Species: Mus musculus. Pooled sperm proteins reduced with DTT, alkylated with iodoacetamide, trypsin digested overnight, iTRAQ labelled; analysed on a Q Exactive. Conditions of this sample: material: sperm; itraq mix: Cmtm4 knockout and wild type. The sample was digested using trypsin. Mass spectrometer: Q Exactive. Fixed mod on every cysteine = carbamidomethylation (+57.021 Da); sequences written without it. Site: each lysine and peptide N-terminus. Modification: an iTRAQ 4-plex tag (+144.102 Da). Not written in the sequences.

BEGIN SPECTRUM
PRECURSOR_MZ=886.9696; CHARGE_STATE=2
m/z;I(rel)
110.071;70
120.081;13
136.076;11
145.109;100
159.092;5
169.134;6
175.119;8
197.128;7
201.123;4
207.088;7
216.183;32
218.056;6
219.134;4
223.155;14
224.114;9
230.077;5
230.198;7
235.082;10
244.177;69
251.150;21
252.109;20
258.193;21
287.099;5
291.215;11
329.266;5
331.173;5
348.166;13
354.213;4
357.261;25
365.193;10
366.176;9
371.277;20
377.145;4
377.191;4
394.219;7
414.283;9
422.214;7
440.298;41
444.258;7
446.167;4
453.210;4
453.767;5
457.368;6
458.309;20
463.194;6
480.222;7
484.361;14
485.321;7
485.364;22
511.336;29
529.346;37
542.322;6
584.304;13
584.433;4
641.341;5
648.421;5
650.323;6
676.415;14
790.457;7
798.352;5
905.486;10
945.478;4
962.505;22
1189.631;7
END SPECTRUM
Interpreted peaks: 219.134 is y2 | 584.304 is y5 | 244.177 is b1 | 357.261 is b2 | 458.309 is b3 | 529.346 is b4 | 676.415 is b5 | 790.457 is b6 | 905.486 is b7 | 962.505 is b8 | 1189.631 is b10 | 201.123 is y2-H2O | 440.298 is b3-H2O | 511.336 is b4-H2O | 945.478 is b8-NH3 | 216.183 is a1 | 329.266 is a2 | 648.421 is a5 | 223.155 is int HL-CO | 224.114 is int NH-CO | 230.077 is int ND | 251.150 is int HL | 252.109 is int NH | 287.099 is int NDG | 365.193 is int LNH | 366.176 is int HLD | 377.145 is int FND | 422.214 is int GLNH | 453.210 is int HLDS | 480.222 is int NHLD | 110.071 is immonium H | 120.081 is immonium F | 145.109 is whole tag
Top candidate: VITAFNDGLNHLDSL
Certainty: high, 99%
Not ruled out: -
Chemical formula: C76[13C]3H125N20[15N]O25; Calculated mass: 1771.9226 Da; Mass error: +1.1 ppm; Matched intensity: 72%; Bonds covered: 10 of 14; Precursor neutral mass: 1771.925 Da; Peptide ends: one end was not made by the enzyme; Order not shown by the fragments: L9-N10, H11-D13, S14-L15